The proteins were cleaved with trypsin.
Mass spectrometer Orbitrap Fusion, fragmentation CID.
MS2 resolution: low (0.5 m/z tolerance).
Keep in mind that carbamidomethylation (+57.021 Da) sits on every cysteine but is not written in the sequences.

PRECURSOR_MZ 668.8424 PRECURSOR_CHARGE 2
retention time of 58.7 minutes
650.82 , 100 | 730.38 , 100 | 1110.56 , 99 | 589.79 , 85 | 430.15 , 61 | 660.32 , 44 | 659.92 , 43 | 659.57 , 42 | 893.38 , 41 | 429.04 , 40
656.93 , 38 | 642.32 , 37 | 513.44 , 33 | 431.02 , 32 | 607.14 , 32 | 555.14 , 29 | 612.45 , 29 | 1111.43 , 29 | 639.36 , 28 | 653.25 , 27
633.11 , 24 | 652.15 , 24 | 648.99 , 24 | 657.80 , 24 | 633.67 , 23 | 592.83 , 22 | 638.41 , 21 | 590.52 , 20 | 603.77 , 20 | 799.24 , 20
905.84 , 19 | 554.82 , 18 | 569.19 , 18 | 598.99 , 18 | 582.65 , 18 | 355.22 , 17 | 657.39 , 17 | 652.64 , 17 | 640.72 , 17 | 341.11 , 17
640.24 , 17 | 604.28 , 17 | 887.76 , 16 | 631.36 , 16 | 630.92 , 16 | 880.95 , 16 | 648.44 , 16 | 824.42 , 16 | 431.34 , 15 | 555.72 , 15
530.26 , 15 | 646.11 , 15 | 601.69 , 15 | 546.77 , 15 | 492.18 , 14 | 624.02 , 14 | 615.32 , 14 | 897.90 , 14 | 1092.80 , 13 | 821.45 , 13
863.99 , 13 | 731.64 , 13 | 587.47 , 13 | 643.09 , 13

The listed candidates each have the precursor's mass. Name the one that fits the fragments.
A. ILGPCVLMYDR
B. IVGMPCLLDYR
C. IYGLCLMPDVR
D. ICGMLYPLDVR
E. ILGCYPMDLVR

Option: E; peptide: ILGCYPMDLVR. Matching the b and y ions to the spectrum gives 4 for A, 1 for B, 3 for C, 2 for D and 7 for E.

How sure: very strong
Annotated peaks: 607.14 (b5); 612.45 (y10++); 615.32 (y5-H2O); 633.11 (y5); 659.92 (precursor-H2O++); 730.38 (y6); 893.38 (y7); 1110.56 (y9); 1111.43 (y9 M+1)